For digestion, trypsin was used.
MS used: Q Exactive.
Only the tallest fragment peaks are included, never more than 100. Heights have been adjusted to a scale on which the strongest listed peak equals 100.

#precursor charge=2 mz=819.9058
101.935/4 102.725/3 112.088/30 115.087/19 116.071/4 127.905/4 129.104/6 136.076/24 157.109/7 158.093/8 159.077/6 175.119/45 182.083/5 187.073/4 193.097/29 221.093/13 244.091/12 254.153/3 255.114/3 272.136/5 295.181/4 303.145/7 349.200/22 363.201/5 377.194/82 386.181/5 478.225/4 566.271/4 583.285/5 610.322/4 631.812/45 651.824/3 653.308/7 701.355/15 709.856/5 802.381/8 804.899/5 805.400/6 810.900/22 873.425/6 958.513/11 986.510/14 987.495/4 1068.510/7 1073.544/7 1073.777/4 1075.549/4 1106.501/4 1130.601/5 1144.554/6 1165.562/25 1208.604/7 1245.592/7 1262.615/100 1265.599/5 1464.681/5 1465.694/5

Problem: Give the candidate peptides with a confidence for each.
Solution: GYRPPSSQISYGGNR [very high, 99%]

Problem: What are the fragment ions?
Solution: [(175.119, "y1"), (566.271, "y5"), (653.308, "y6"), (1068.510, "y10"), (1165.562, "y11"), (583.285, "y11^2+"), (1262.615, "y12"), (631.812, "y12^2+"), (709.856, "y13^2+"), (221.093, "b2"), (377.194, "b3"), (873.425, "b8"), (986.510, "b9"), (1073.544, "b10"), (1464.681, "b14"), (157.109, "y1-H2O"), (158.093, "y1-NH3"), (272.136, "y2-NH3"), (386.181, "y4-NH3"), (1245.592, "y12-NH3"), (701.355, "y13-NH3^2+"), (193.097, "a2"), (349.200, "a3"), (958.513, "a9"), (810.900, "precursor-H2O^2+"), (610.322, "int PPSSQI"), (112.088, "R-NH3 immonium"), (136.076, "Y immonium"), (1465.694, "b14 iso1")]

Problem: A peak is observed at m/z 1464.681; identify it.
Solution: m/z 1464.681, ion b14, the first 14 residues (GYRPPSSQISYGGN), charge 1+.

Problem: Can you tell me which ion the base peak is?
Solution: m/z 1262.615 represents y12, namely the last 12 residues (PPSSQISYGGNR), charge 1+.

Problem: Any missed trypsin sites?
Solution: Missed cleavages: none.